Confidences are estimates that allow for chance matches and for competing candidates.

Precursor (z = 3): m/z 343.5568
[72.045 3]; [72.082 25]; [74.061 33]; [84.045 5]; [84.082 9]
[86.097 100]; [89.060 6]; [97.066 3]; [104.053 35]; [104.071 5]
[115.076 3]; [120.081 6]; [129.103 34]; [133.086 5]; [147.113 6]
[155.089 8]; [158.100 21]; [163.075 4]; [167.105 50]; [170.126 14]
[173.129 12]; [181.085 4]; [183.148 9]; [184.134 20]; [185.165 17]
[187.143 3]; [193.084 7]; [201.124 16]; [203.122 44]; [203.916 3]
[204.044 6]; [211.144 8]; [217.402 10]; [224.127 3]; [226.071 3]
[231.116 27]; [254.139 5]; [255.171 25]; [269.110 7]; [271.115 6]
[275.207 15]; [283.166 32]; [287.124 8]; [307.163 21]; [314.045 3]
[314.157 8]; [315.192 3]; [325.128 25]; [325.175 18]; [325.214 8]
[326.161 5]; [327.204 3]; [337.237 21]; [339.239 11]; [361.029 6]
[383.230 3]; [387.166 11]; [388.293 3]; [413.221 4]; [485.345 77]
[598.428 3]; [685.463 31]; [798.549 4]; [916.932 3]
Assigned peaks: 147.11 y1 +K; 74.06 y1++; 275.21 y2 +K; 388.29 y3 +I; 485.35 y4 +P; 598.43 y5 +I; 685.46 y6 +S; 798.55 y7 +I; 231.12 b2 +MV; 129.10 y1-H2O; 413.22 b4-H2O; 203.12 a2; 173.13 int. IS-CO; 183.15 int. IP-CO; 201.12 int. IS; 211.14 int. IP; 339.24 int. PIK; 72.08 imm V; 84.08 imm K-NH3; 86.10 imm L/I; 104.05 imm M
Leading candidate: MVISIPIKK (prob. 0.99)
PTMs: none | Calculated monoisotopic mass: 1027.6464 Da | Explained intensity: 54% | Backbone bonds with an ion: 7 of 8 | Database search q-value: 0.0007 | Source protein: Zinc phosphodiesterase ELAC protein 1 (ELAC1, Q9H777) | Measured neutral mass: 1027.649 Da | Residues the ladder does not order: M1-V2

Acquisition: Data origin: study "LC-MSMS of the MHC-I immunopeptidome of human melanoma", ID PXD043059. The sample derives from Homo sapiens. Conditions of this sample: extract: MHC class I immunoprecipitated peptides. There was no protease digestion in this experiment. The spectra were recorded on orbitrap.